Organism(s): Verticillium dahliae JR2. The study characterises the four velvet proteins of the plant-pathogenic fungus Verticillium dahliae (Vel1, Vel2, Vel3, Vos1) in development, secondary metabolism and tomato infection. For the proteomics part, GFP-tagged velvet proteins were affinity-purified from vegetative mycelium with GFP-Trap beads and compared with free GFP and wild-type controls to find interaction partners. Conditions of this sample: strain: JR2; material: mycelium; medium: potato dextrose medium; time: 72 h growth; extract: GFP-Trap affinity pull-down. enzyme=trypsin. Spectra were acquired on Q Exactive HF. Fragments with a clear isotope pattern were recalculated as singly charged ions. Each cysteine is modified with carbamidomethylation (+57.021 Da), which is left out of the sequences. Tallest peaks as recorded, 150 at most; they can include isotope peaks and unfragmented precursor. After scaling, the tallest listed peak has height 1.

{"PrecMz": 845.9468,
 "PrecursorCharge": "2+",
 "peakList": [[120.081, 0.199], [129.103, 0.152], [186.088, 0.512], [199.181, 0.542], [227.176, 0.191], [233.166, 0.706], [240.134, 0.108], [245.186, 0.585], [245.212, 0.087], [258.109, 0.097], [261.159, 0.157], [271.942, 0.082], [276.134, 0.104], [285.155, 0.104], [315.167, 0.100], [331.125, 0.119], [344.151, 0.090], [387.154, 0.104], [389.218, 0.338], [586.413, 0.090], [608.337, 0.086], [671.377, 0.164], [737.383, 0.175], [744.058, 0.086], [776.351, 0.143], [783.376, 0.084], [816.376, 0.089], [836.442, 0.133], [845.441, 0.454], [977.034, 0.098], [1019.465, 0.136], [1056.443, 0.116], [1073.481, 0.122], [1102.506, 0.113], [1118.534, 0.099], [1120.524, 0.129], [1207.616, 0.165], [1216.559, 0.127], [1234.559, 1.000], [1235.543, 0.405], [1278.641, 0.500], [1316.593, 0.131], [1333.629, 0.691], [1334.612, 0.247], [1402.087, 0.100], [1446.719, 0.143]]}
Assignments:
245.186 y2
261.159 b2
389.218 b3
776.351 b6
1019.465 b8
1120.524 b9
1234.559 b10
1333.629 b11
1446.719 b12
227.176 y2-H2O
1102.506 b9-H2O
1216.559 b10-H2O
1316.593 b11-NH3
233.166 a2
258.109 int. QE
276.134 int. FQ
315.167 int. TNV
331.125 int. DTN
387.154 int. QEE
120.081 immonium F
Peptide: LFQEEEKDTNVIIL
Confidence: near certain
Modifications: none | Elemental formula: C76H123N17O26 | Monoisotopic mass: 1689.8825 Da | Bonds covered: 8 of 13 | Protein: Eukaryotic translation initiation factor 5A (BJF96_g2494, A0A2J8CAU8) | Protein positions: 131-144 | Taxon: Verticillium dahliae | Measured neutral mass: 1689.879 Da